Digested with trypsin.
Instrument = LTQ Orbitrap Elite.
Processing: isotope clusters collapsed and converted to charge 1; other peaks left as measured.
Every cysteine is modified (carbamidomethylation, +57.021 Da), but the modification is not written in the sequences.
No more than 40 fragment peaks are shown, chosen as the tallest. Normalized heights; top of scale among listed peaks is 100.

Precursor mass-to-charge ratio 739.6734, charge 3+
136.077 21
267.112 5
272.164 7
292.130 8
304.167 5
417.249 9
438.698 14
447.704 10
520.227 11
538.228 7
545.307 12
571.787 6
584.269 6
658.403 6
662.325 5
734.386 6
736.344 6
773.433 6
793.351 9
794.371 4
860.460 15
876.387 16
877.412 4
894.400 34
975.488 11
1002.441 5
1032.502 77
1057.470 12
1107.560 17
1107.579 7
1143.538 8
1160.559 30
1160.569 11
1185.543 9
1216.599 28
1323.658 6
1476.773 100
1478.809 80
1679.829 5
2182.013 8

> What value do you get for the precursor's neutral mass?
It is 2215.998 Da, since (m/z − 1.00728) × 3 gives that value.

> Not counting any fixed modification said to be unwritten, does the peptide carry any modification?
None to report.

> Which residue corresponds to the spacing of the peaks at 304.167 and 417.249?
Between the peaks lies a gap of 113.082, matching leucine or isoleucine (L/I), for which the residue mass is 113.084.

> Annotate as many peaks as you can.
y(2) +ER (304.17) | y(3) +L (417.25) | y(4) +Q (545.31) | y(5) +L (658.40) | y(6) +D (773.43) | y(7) +S (860.46) | y(8) +D (975.49) | y(9) +G (1032.50) | y(10) +Q (1160.56) | y(11)++ +Y (662.33) | b(2) +EH (267.11) | b(5) +GVD (538.23) | b(7) +PT (736.34) | b(8) +G (793.35) | b(9) +T (894.40) | b(9)++ (447.70) | b(10) +Y (1057.47) | b(11) +Q (1185.54) | y(10)-NH3 (1143.54) | y(10)-H2O++ (571.79) | b(9)-H2O (876.39) | b(9)-H2O++ (438.70) | b(10)-H2O++ (520.23) | b(11)-H2O++ (584.27) | int YQ (292.13) | imm. Y (136.08)

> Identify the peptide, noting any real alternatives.
EHGVDPTGTYQGDSDLQLER [99%]

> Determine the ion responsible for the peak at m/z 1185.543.
Ion b(11) is the peak at m/z 1185.543: the first 11 residues (EHGVDPTGTYQ), charge 1+.

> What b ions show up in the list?
b2, b5, b7, b8, b9, b10 and b11.